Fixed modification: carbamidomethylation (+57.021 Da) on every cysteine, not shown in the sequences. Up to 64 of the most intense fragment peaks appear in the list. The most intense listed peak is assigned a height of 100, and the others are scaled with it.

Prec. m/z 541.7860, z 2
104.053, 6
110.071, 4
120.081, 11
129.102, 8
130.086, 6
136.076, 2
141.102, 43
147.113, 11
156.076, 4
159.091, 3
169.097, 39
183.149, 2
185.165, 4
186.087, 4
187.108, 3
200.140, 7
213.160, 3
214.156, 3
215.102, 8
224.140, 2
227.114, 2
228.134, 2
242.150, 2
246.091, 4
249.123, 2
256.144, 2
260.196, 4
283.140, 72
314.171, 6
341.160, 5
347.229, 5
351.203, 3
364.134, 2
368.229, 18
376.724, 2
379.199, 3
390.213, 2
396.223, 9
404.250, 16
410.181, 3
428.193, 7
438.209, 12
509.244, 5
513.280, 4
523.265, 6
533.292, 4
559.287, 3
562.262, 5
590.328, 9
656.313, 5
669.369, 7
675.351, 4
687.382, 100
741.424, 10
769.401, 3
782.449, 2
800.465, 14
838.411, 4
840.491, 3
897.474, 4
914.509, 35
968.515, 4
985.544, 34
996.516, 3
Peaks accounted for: 110.071 -> H immonium | 120.081 -> F immonium | 156.076 -> y1 | 187.108 -> a2 | 215.102 -> b2 | 227.114 -> y2 | 314.171 -> b3 | 341.160 -> y3 | 438.209 -> y4 | 509.244 -> y5 | 656.313 -> y6 | 769.401 -> y7
ID: VDVLFAPNAH (confidence 90%)
Modified residues: none
Molecular formula: C50H75N13O14
Calculated monoisotopic mass: 1081.5556 Da
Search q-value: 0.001
Precursor neutral mass: 1081.557 Da
Termini: one end was not made by the enzyme
Order not shown by the fragments: V1-D2

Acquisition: The peptides come from proteins digested with trypsin. Fragmentation was carried out by HCD.